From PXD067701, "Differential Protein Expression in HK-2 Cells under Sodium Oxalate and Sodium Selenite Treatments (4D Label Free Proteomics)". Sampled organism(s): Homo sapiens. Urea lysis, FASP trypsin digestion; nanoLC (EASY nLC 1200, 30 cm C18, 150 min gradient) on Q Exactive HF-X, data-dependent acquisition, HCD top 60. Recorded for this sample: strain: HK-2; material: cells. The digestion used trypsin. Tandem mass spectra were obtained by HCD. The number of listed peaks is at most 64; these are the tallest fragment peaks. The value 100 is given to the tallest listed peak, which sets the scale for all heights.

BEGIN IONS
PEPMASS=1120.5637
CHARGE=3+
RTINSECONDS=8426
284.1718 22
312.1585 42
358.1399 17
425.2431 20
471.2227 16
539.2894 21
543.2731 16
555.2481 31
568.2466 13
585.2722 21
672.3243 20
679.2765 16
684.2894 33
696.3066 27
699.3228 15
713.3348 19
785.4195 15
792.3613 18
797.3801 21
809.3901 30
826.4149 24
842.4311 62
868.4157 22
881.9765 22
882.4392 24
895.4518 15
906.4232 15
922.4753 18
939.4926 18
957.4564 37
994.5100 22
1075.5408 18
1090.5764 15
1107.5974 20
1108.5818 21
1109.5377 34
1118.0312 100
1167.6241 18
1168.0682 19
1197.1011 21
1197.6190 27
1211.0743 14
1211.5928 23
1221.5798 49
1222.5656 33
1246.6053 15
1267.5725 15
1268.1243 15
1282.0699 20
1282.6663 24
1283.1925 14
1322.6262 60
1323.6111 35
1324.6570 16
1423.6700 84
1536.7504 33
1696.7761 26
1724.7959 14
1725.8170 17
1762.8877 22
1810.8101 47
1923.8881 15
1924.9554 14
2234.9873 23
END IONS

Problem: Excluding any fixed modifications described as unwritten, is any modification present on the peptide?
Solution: Yes. Reportable: carbamidomethylation on C16.

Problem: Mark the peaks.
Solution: y2 +HK at 284.1718, y4 +QM at 543.2731, y5 +E at 672.3243, y6 +L at 785.4195, y7 +G at 842.4311, y8 +D at 957.4564, y10 +TY at 1221.5798, y11 +T at 1322.6262, y12 +T at 1423.6700, y13 +L at 1536.7504, y14 +C(cam) at 1696.7761, y15 +N at 1810.8101, y16 +I at 1923.8881, y19++ +PDV at 1118.0312, y21++ +SV at 1211.0743, b5 at 585.2722, b6 +Q at 713.3348, b7 +L at 826.4149, b8 +L at 939.4926, y19-NH3++ at 1109.5377, b5-NH3 at 568.2466, b6-NH3 at 696.3066, b7-NH3 at 809.3901, b8-NH3 at 922.4753, b10-H2O at 1107.5974, b10-NH3 at 1108.5818, int(VPD) at 312.1585, int(QND) at 358.1399, int(PDVI) at 425.2431, int(NDQL) at 471.2227, int(PDVIN) at 539.2894, int(PDVINC(cam)) at 699.3228

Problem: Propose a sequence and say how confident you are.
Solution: LNQNDQLLSVPDVINC(cam)LTTTYDGLEQMHK (0.99)

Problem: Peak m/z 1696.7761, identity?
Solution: What appears at m/z 1696.7761 is y14, namely the last 14 residues (CLTTTYDGLEQMHK), charge 1+.

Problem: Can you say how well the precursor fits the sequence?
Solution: The error is +15.4 ppm, given a calculated m/z of 1120.5464.